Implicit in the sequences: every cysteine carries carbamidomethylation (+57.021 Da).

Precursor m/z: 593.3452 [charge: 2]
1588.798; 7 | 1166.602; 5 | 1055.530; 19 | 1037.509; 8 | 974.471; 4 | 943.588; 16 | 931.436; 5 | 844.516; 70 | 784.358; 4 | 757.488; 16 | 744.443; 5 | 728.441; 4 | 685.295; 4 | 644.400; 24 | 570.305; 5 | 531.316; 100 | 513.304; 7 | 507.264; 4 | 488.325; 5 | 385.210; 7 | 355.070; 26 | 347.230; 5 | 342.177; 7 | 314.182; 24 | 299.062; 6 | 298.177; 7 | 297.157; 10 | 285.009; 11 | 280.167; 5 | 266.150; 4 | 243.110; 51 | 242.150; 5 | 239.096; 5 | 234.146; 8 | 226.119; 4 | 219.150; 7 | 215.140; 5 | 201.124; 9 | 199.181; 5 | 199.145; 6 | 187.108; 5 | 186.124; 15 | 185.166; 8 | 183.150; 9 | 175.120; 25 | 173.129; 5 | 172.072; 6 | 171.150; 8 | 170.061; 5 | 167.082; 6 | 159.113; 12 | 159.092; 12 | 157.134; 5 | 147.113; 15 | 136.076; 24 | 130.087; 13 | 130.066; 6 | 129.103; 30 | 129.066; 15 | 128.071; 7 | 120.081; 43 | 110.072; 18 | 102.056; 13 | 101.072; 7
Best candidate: AGNVSLIPSLSK (very high)
Calculated mass: 1184.6765 Da
Mass error: -0.5 ppm
Explained intensity: 55%
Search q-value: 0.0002
From protein: poly(A)-specific ribonuclease (Tb06.3D8.300, Q583U3)
Organism: Trypanosoma brucei
Observed mass: 1184.676 Da
Annotated peaks: 147.11 (y1); 234.15 (y2); 347.23 (y3); 531.32 (y5); 644.40 (y6); 757.49 (y7); 844.52 (y8); 943.59 (y9); 129.07 (b2); 243.11 (b3); 342.18 (b4); 129.10 (y1-H2O); 130.09 (y1-NH3); 513.30 (y5-H2O); 101.07 (a2); 314.18 (a4); 159.11 (int(VS-CO)); 172.07 (int(GN)); 173.13 (int(SL-CO)); 187.11 (int(VS)); 201.12 (int(SL)); 280.17 (int(IPS-H2O)); 298.18 (int(IPS)); 385.21 (int(PSLS))

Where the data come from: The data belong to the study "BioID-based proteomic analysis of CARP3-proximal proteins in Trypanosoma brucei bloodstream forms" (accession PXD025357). Species of origin: Trypanosoma brucei. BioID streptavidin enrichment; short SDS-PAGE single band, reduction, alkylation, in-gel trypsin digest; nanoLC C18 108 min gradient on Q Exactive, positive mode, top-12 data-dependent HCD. The protease used was trypsin. Instrument for these spectra: Q Exactive. The peak lists were processed by MaxQuant, which moves fragments of known charge to their 1+ m/z.